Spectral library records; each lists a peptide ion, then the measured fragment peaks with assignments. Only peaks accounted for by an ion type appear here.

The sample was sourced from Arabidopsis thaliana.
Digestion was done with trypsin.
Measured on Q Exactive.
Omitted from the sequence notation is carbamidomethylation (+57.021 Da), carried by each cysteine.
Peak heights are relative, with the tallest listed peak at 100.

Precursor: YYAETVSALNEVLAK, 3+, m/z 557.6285
299.1369	30	a2
331.2350	24	y3
343.1623	23	int. NEV
398.1757	17	b3
430.3014	19	y4
541.3430	6	y5-H2O
559.3505	22	y5
600.2668	5	a5
610.2524	18	b5-H2O
628.2619	17	b5
656.3665	12	y6-NH3
673.3927	100	y6
709.3108	9	b6-H2O
769.4373	6	y7-NH3
786.4752	61	y7
796.3546	10	b7-H2O
857.5129	28	y8
927.5198	7	y9-NH3
944.5450	62	y9
P(correct): 0.99

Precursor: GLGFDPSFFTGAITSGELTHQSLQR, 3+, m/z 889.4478
320.1236	9	int. GFD
503.2904	5	y4
584.8091	3	y10 2+
631.3573	7	y5
678.8456	8	y12 2+
726.3715	20	y13-H2O 2+
735.3839	7	y13 2+
768.4094	12	y6
799.4155	19	y15 2+
849.9406	25	y16 2+
869.4556	14	y7
923.4822	29	y17 2+
982.5453	10	y8
997.0106	15	y18 2+
1040.5291	17	y19 2+
1080.5566	23	y20-NH3 2+
1089.0554	100	y20 2+
1111.5645	7	y9
1146.5706	22	y21 2+
1168.6028	43	y10
1248.6033	5	y23 2+
1255.6418	27	y11
1356.6930	89	y12
1469.7708	32	y13
1540.8018	8	y14
1597.8290	37	y15
1698.8813	28	y16
P(correct): 0.99